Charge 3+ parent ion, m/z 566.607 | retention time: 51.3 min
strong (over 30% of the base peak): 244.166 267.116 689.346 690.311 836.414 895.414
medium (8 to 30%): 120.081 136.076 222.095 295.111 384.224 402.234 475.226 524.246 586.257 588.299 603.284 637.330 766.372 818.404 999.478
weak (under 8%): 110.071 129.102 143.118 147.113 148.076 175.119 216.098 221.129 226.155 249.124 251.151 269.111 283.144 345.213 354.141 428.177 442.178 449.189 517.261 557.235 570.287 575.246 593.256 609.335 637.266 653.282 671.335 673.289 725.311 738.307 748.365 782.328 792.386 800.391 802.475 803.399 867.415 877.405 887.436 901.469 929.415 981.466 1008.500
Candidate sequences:
1) GISHEIEEISQGNER [confident, 99%]
Chemical formula: C69H112N22O28
Bond coverage: 8 of 14
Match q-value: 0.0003
Order not fixed by the main ion series: G1-E5, G12-E14
Identified fragments: imm(H) 110.071; a2 143.118; y1 175.119; SHE internal 354.141; y4 475.226; b5 524.246; y5-17 586.257; y5 603.284; a6 609.335; b6 637.330; y6-17 673.289; y6 690.311; b7-18 748.365; b7 766.372; y7 803.399; a8 867.415; b8-18 877.405; b8 895.414; b9 1008.500
Apparently also in the isolation window: MYFTADGTPK [z=2] - y1 147.113; y2 244.166; b2 295.111; y3 345.213; y4 402.234; b3 442.178; y5 517.261; y6 588.299; y7 689.346; y8 836.414; y9 999.478

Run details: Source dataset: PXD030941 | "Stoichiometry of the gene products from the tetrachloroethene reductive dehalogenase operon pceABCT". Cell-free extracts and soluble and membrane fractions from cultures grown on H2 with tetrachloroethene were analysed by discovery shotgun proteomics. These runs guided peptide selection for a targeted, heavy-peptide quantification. For digestion, trypsin was used. Recorded on Orbitrap Exploris 480.